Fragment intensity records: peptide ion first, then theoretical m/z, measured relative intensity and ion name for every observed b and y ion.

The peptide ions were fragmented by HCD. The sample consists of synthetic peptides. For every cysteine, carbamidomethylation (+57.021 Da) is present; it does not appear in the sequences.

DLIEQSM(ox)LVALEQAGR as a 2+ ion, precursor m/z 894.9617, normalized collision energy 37
175.119	13	y(1)
229.118	66	b(2)
232.140	10	y(2)
303.178	12	y(3)
342.202	18	b(3)
431.236	30	y(4)
471.245	8	b(4)
560.279	29	y(5)
599.304	2	b(5)
673.363	32	y(6)
686.336	5	b(6)
744.400	100	y(7)
833.371	2	b(7)
843.468	52	y(8)
956.552	35	y(9)
1103.588	4	y(10)
1190.620	8	y(11)
1318.678	5	y(12)
1447.721	4	y(13)

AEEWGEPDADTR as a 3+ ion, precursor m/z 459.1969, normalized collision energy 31
175.119	15	y(1)
201.087	57	b(2)
276.167	14	y(2)
289.132	6	y(5)²⁺
330.130	32	b(3)
337.659	100	y(6)²⁺
391.194	31	y(3)
462.231	78	y(4)
516.209	8	b(4)
573.230	23	b(5)
577.258	78	y(5)
674.310	58	y(6)
702.273	11	b(6)
860.374	6	y(8)

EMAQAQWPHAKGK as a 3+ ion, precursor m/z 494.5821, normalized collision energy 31
147.113	36	y(1)
204.134	21	y(2)
261.090	14	b(2)
270.666	11	y(5)²⁺
319.193	18	y(6)²⁺
332.229	13	y(3)
403.266	16	y(4)
412.232	21	y(7)²⁺
476.262	10	y(8)²⁺
511.780	74	y(9)²⁺
540.325	18	y(5)
575.809	13	y(10)²⁺
611.328	48	y(11)²⁺
637.378	100	y(6)
639.806	3	b(11)²⁺
668.317	3	b(12)²⁺
676.848	7	y(12)²⁺
823.457	35	y(7)
951.516	8	y(8)
1022.553	14	y(9)

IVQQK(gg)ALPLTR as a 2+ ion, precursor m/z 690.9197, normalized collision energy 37
175.119	24	y(1)
213.160	13	b(2)
276.167	6	y(2)
341.218	7	b(3)
389.251	12	y(3)
469.277	16	b(4)
486.303	100	y(4)
599.388	36	y(5)
670.425	58	y(6)
912.562	36	y(7)
1040.621	35	y(8)
1168.680	26	y(9)

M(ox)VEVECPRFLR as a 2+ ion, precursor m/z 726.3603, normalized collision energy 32
175.119	100	y(1)
247.111	35	b(2)
288.203	5	y(2)
344.716	9	y(5)²⁺
376.154	34	b(3)
424.732	84	y(6)²⁺
435.271	21	y(3)
475.222	9	b(4)
489.253	7	y(7)²⁺
538.787	96	y(8)²⁺
603.308	26	y(9)²⁺
604.265	5	b(5)
652.843	34	y(10)²⁺
688.425	13	y(5)
848.456	14	y(6)
977.499	12	y(7)
1076.567	8	y(8)
1205.609	13	y(9)
1277.602	11	b(10)

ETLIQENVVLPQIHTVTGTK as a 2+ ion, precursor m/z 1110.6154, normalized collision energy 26
344.182	12	b(3)
406.230	12	y(4)
714.367	12	b(6)
743.405	6	y(7)
882.486	12	y(16)²⁺
927.478	18	b(8)
939.028	12	y(17)²⁺
995.570	6	y(18)²⁺
1026.547	24	b(9)
1081.600	100	y(10)
1139.631	12	b(10)
1194.684	41	y(11)
1293.753	35	y(12)

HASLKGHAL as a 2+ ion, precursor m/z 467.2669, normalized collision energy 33
132.102	5	y(1)
203.139	6	y(2)
209.103	100	b(2)
296.135	7	b(3)
340.198	13	y(3)
366.201	31	b(7)²⁺
397.219	15	y(4)
398.737	6	y(8)²⁺
401.720	43	b(8)²⁺
409.219	7	b(4)
525.314	11	y(5)
594.336	35	b(6)
638.398	4	y(6)
725.430	41	y(7)
731.395	6	b(7)
796.468	31	y(8)

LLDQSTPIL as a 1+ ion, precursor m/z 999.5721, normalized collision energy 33
227.175	56	b(2)
245.186	16	y(2)
342.202	36	b(3)
342.239	100	y(3)
443.286	26	y(4)
470.261	42	b(4)
557.293	13	b(5)
658.341	20	b(6)
886.488	5	y(8)

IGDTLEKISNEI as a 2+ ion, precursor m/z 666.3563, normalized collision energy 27
132.102	33	y(1)
171.113	40	b(2)
261.145	22	y(2)
286.140	60	b(3)
375.187	16	y(3)
387.187	72	b(4)
462.219	18	y(4)
479.266	3	b(9)²⁺
500.271	37	b(5)
523.790	2	y(9)²⁺
536.288	13	b(10)²⁺
575.304	10	y(5)
581.304	2	y(10)²⁺
600.809	88	b(11)²⁺
609.814	5	y(11)²⁺
629.314	31	b(6)
703.398	51	y(6)
757.409	31	b(7)
832.441	100	y(7)
870.493	55	b(8)
945.525	54	y(8)
957.525	34	b(9)
1046.573	33	y(9)
1071.568	37	b(10)
1161.600	27	y(10)
1200.611	45	b(11)
1218.621	68	y(11)

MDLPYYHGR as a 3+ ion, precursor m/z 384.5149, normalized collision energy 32
175.119	16	y(1)
185.103	9	y(3)²⁺
232.140	23	y(2)
247.075	18	b(2)
266.635	6	y(4)²⁺
348.167	12	y(5)²⁺
360.159	2	b(3)
369.199	46	y(3)
396.693	59	y(6)²⁺
532.263	100	y(4)
695.326	87	y(5)
792.379	66	y(6)